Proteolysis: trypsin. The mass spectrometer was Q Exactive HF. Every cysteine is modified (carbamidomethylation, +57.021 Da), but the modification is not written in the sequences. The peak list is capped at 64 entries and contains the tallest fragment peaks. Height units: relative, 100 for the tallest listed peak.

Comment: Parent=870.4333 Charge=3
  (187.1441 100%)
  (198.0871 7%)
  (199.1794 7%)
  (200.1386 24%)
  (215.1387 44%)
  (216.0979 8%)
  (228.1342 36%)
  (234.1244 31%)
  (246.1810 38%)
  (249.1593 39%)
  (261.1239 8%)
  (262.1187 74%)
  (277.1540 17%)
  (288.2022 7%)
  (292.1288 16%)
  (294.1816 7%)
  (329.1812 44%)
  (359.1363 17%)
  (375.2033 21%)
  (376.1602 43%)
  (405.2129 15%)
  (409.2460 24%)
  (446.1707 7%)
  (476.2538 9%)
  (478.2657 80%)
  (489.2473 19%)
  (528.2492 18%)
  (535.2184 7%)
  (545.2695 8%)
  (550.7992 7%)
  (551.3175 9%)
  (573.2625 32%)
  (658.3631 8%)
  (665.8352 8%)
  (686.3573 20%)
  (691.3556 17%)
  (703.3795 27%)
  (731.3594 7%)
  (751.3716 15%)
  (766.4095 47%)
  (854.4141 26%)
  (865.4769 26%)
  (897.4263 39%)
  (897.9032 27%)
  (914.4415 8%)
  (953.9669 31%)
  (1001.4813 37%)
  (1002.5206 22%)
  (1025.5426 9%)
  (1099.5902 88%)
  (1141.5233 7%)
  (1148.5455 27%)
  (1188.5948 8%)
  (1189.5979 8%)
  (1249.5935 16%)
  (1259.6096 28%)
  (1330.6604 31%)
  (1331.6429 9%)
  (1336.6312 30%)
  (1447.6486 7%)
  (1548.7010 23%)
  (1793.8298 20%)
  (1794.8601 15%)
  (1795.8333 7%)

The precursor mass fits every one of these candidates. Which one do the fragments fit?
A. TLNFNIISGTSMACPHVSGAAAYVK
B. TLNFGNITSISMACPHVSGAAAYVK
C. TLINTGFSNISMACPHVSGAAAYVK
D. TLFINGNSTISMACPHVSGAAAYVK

A

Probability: 99%
Identified fragments: 187.1441 (a2) | 198.0871 (int SGA-H2O) | 200.1386 (int LN-CO) | 215.1387 (b2) | 216.0979 (int SGA) | 228.1342 (int LN) | 234.1244 (int NF-CO) | 246.1810 (y2) | 262.1187 (int NF) | 329.1812 (b3) | 375.2033 (int LNF) | 376.1602 (int NFN) | 405.2129 (int AAYV) | 409.2460 (y3) | 476.2538 (b4) | 489.2473 (int LNFN) | 551.3175 (y5) | 573.2625 (b5-NH3) | 665.8352 (y13++) | 686.3573 (b6-NH3) | 703.3795 (b6) | 731.3594 (y14++) | 766.4095 (y8) | 865.4769 (y9) | 897.4263 (y18++) | 953.9669 (y19++) | 1001.4813 (y20-H2O++) | 1002.5206 (y10) | 1099.5902 (y11) | 1259.6096 (y12) | 1330.6604 (y13) | 1793.8298 (y18)